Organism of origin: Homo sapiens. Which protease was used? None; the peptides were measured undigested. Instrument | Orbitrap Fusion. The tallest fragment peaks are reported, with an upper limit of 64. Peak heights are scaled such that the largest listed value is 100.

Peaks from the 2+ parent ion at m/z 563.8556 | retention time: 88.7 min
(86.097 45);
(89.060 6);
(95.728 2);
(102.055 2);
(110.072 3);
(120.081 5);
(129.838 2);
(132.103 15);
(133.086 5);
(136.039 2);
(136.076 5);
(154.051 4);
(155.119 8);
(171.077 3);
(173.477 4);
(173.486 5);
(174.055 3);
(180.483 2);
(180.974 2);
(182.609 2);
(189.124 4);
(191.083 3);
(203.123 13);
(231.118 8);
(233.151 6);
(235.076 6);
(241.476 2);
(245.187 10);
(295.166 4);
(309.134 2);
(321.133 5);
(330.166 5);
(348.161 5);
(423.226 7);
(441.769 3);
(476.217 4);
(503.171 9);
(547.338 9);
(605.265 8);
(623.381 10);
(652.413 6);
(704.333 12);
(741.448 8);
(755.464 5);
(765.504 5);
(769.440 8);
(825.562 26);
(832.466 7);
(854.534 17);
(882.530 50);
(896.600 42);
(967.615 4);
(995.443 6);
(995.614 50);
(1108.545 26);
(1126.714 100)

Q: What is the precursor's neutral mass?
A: Mass (neutral) 1125.697 Da, computed as (m/z − 1.00728) × 2.

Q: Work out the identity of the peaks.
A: 132.103 -> y(1) | 245.187 -> y(2) | 825.562 -> y(7) | 896.600 -> y(8) | 231.118 -> b(2) | 769.440 -> b(7) | 882.530 -> b(8) | 441.769 -> b(8) 2+ | 995.614 -> b(9) | 203.123 -> a(2) | 741.448 -> a(7) | 854.534 -> a(8) | 967.615 -> a(9) | 1126.714 -> prec | 86.097 -> immonium L/I

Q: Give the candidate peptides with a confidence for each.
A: VMAPRTLLLL - 95%

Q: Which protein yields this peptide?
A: HLA class I histocompatibility antigen, A alpha chain (HLA-A, P04439), residues 3 to 12.

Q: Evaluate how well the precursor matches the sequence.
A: The m/z calculates to 563.8545, so the error is +2.0 ppm.

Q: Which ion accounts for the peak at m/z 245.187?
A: The peak at m/z 245.187 is the ion y(2), which here means the last 2 residues (LL), charge 1+.

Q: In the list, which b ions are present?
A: b2, b7, b8 and b9.